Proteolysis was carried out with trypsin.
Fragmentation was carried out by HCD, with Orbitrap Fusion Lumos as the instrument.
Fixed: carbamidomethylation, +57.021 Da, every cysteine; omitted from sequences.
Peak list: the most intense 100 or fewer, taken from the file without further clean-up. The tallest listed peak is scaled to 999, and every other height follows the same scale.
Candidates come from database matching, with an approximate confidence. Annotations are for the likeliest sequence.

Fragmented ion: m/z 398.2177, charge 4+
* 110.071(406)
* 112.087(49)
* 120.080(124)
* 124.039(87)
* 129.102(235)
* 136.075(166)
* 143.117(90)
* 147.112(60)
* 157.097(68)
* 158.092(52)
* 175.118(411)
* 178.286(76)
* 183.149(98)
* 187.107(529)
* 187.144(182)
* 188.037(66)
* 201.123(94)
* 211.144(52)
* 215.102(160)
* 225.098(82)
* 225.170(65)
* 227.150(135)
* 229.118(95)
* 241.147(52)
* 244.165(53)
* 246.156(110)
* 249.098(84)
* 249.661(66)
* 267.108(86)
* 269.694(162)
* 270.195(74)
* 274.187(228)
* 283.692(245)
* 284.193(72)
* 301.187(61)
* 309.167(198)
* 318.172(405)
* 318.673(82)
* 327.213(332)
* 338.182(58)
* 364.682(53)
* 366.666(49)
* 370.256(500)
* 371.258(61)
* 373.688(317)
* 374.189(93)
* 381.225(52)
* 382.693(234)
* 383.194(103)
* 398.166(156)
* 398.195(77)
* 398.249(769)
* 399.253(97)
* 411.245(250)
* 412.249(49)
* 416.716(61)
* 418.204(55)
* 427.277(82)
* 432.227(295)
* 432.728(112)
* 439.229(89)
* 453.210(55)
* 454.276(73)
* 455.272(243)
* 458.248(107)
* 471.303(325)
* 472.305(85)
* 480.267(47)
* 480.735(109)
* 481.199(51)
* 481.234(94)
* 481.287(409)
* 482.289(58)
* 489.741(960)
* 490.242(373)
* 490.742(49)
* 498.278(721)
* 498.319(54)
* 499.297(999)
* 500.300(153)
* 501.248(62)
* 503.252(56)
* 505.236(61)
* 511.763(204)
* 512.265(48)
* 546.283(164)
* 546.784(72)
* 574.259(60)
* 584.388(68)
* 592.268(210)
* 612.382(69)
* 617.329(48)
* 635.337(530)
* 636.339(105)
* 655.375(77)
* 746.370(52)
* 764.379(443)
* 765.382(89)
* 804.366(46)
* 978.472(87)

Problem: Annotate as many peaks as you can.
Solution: 110.071 = immonium H; 112.087 = immonium R-NH3; 158.092 = y1-NH3; 175.118 = y1; 187.107 = int(DV-CO); 201.123 = int(ID-CO); 215.102 = int(DV); 225.098 = int(HS); 229.118 = int(ID); 241.147 = b5-H2O^2+; 249.098 = int(EH-H2O); 267.108 = int(EH); 274.187 = y2; 309.167 = y5-H2O^2+; 318.172 = y5^2+; 318.673 = y5^2+ M+1; 327.213 = b3; 373.688 = y6-H2O^2+; 374.189 = y6-H2O^2+ M+1; 381.225 = b4-NH3; 382.693 = y6^2+; 383.194 = y6^2+ M+1; 411.245 = y3; 412.249 = y3 M+1; 432.227 = y7^2+; 432.728 = y7^2+ M+1; 453.210 = int(VEHS); 471.303 = a5; 472.305 = a5 M+1; 480.267 = y4-H2O; 480.735 = y8-H2O^2+; 481.199 = int(DVEH); 481.234 = y8-H2O^2+ M+1; 481.287 = b5-H2O; 482.289 = b5-H2O M+1; 489.741 = y8^2+; 490.242 = y8^2+ M+1; 490.742 = y8^2+ M+2; 498.278 = y4; 499.297 = b5; 500.300 = b5 M+1; 546.283 = y9^2+; 546.784 = y9^2+ M+1; 584.388 = a6; 612.382 = b6; 617.329 = y5-H2O; 635.337 = y5; 636.339 = y5 M+1; 746.370 = y6-H2O; 764.379 = y6; 765.382 = y6 M+1; 978.472 = y8

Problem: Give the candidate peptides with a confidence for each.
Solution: RLGATIDVEHSHVR (99%)